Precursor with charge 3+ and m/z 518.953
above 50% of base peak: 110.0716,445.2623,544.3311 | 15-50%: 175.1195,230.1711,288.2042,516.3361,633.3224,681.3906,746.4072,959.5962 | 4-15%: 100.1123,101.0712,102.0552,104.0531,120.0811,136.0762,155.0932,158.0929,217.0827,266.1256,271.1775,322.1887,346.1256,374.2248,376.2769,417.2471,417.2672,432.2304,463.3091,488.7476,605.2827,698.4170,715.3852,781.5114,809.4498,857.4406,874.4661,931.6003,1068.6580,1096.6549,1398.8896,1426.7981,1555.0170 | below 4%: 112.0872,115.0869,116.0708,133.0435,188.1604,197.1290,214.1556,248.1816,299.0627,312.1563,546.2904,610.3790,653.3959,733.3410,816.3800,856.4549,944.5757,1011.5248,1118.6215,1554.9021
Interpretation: (tmt)-GSAVHQLSEELR (0.99)
Elemental formula: C63[13C]4H112N19[15N]O22
Theoretical neutral mass: 1553.8365 Da
Intensity explained: 71%
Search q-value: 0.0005
Source protein: Epiplakin (EPPK1, P58107)
Species: Homo sapiens
Measured neutral mass: 1553.837 Da
Order taken from the database: G1-S2
Peak assignments:
mz,ion
101.0712,imm Q
102.0552,imm E
110.0716,imm H
112.0872,imm R-17
158.0929,y1-17
175.1195,y1
217.0827,internal-SE
230.1711,tag ion
266.1256,internal-HQ
271.1775,y2-17
288.2042,y2
346.1256,internal-SEE
374.2248,b2
417.2471,y3
417.2672,a3
445.2623,b3
516.3361,a4
544.3311,b4
546.2904,y4
633.3224,y5
653.3959,a5
681.3906,b5
746.4072,y6
809.4498,b6
856.4549,y7-18
857.4406,y7-17
874.4661,y7
1011.5248,y8

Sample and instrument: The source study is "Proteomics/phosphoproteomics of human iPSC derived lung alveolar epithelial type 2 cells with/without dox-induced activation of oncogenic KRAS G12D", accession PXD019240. The sample was prepared from Homo sapiens. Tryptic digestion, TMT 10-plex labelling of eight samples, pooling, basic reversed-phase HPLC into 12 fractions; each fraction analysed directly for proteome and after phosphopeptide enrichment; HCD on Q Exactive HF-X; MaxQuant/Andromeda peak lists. Experimental condition: strain: iPSC line with NKX2-1 GFP and SFTPC tdTomato reporters; material: iPSC-derived alveolar epithelial type 2 cells; genotype: doxycycline-inducible KRAS G12D in AAVS1; extract: whole proteome; tmt mix: doxycycline vs vehicle. The proteins had been digested by trypsin. The experiment used Q Exactive HF-X as its mass spectrometer. The software merged each recognised isotope cluster into one peak at charge 1.